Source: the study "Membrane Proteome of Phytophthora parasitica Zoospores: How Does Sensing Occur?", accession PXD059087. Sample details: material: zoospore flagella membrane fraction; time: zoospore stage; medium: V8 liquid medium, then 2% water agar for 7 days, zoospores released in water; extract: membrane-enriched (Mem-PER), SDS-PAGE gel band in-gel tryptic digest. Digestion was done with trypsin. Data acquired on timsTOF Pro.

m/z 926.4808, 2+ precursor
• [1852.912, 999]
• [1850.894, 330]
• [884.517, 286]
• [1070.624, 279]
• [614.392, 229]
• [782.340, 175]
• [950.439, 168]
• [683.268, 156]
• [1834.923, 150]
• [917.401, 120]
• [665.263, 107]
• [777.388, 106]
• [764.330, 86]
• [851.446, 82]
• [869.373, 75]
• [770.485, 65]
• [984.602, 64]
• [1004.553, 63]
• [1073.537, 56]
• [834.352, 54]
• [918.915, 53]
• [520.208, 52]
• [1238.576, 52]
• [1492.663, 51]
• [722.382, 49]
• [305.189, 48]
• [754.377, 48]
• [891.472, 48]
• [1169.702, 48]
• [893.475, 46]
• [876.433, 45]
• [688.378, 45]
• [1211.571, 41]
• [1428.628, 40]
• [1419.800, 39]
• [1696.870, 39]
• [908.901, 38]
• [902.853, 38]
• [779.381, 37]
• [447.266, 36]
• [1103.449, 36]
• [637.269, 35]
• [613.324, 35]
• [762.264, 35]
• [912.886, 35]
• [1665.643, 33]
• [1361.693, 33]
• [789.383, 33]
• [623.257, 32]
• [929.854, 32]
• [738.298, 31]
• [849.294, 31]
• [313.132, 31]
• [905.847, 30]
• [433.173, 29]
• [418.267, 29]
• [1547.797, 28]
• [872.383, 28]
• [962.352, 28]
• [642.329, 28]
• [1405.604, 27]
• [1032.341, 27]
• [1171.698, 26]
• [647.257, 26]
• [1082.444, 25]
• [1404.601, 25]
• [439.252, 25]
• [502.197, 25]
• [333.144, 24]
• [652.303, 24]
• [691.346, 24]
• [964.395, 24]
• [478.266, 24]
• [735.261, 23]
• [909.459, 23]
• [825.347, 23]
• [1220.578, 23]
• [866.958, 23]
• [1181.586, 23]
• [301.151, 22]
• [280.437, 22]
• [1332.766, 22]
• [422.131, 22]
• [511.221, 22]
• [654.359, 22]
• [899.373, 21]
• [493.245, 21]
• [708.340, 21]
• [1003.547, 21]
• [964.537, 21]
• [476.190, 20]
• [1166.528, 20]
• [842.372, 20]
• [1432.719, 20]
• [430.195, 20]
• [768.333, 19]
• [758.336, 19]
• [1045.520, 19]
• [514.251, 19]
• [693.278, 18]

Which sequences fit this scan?
1) TAMESYVSVNGVPVIASK, 99%

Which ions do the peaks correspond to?
301.151 SVN internal
418.267 y4
433.173 b4
502.197 b5-H2O
520.208 b5
614.392 y6
665.263 b6-H2O
683.268 b6
764.330 b7-H2O
770.485 y8
782.340 b7
866.958 y17-H2O^2
869.373 b8
884.517 y9
950.439 b9-H2O
1070.624 y11
1169.702 y12
1220.578 b12-H2O
1238.576 b12
1332.766 y13
1419.800 y14
1547.797 b15

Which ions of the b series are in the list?
b4, b5, b6, b7, b8, b12 and b15.

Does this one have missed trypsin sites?
Missed sites: 0.

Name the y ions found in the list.
y4, y6, y8, y9, y11, y12, y13 and y14.

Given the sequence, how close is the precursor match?
Computed m/z 926.4797, giving +1.2 ppm error.